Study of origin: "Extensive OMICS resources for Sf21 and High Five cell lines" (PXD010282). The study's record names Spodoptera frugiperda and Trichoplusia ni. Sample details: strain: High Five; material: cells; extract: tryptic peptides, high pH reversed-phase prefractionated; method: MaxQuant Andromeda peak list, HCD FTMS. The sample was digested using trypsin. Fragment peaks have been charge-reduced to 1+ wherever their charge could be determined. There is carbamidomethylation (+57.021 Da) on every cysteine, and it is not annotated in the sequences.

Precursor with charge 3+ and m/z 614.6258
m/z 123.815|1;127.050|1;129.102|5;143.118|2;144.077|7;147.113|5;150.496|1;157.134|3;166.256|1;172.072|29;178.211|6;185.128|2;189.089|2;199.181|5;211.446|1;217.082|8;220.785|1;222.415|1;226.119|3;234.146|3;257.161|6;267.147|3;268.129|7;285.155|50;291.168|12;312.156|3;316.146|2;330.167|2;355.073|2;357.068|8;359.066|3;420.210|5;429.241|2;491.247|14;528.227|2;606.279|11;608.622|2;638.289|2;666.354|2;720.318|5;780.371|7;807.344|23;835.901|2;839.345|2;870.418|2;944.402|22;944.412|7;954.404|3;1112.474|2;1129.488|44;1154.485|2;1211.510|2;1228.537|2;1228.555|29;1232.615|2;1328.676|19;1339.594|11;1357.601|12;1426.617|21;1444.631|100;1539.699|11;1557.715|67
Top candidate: NGLISEVGQHSNN(deam)AEGSK
Posterior probability: 95%
Modified residues: deamidation on N13 | Monoisotopic mass: 1840.8551 Da | Mass error: +0.2 ppm | Intensity explained: 84% | Backbone bonds with an ion: 15 of 17 | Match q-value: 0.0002 | Precursor neutral mass: 1840.856 Da | Stretches of unproven order: N1-G2, G8-Q9
Fragment assignments:
m/z 123.815|1 = ?;127.050|1 = ?;129.102|5 = y1-H2O;143.118|2 = ?;144.077|7 = a2;147.113|5 = y1;150.496|1 = ?;157.134|3 = ?;166.256|1 = ?;172.072|29 = b2;178.211|6 = ?;185.128|2 = ?;189.089|2 = int SE-CO;199.181|5 = ?;211.446|1 = ?;217.082|8 = int SE;220.785|1 = ?;222.415|1 = ?;226.119|3 = ?;234.146|3 = y2;257.161|6 = a3;267.147|3 = b3-H2O;268.129|7 = b3-NH3;285.155|50 = b3;291.168|12 = y3;312.156|3 = int ISE-H2O;316.146|2 = ?;330.167|2 = int ISE;355.073|2 = ?;357.068|8 = ?;359.066|3 = ?;420.210|5 = y4;429.241|2 = ?;491.247|14 = y5;528.227|2 = y10-NH3 2+;606.279|11 = y6;608.622|2 = precursor-H2O 3+;638.289|2 = ?;666.354|2 = ?;720.318|5 = y7;780.371|7 = ?;807.344|23 = y8;835.901|2 = y16 2+;839.345|2 = ?;870.418|2 = ?;944.402|22 = y9;944.412|7 = ?;954.404|3 = ?;1112.474|2 = y11-NH3;1129.488|44 = y11;1154.485|2 = ?;1211.510|2 = ?;1228.537|2 = ?;1228.555|29 = y12;1232.615|2 = ?;1328.676|19 = ?;1339.594|11 = y13-H2O;1357.601|12 = y13;1426.617|21 = y14-H2O;1444.631|100 = y14;1539.699|11 = y15-H2O;1557.715|67 = y15